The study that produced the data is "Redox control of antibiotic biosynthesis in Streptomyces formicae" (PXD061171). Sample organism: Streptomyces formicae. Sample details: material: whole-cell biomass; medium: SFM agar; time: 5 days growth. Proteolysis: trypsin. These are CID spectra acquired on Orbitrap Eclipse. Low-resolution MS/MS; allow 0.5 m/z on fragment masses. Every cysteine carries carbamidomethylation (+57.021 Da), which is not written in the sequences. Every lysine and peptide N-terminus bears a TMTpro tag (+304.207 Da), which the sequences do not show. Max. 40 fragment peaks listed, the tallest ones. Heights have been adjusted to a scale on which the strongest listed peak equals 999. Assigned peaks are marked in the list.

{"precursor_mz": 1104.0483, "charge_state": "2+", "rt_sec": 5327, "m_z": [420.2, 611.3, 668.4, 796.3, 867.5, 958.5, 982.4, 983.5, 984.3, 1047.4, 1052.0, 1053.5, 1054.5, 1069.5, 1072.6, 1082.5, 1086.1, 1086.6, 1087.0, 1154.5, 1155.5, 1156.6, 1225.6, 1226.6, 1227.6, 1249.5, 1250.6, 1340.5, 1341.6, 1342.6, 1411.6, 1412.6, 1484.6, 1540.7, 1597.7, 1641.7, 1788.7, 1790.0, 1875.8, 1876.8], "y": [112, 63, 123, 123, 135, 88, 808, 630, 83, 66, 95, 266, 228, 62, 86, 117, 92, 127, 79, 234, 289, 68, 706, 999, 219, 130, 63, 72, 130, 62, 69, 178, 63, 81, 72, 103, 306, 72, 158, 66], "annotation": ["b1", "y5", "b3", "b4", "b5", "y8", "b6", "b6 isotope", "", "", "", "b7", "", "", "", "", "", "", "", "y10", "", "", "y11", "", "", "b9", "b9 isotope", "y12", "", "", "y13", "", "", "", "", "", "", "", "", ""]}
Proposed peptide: DFTQADAPVSFIYDASR
ID confidence: 99%
Lower-ranked matches: none
Molecular formula: C93[13C]7H148N22[15N]2O32
Theoretical neutral mass: 2206.0867 Da
Precursor mass error: -2.1 ppm
Explained intensity: 48%
Backbone bonds with an ion: 8 of 16
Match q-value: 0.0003
Protein's organism: Streptomyces formicae
Neutral mass: 2206.082 Da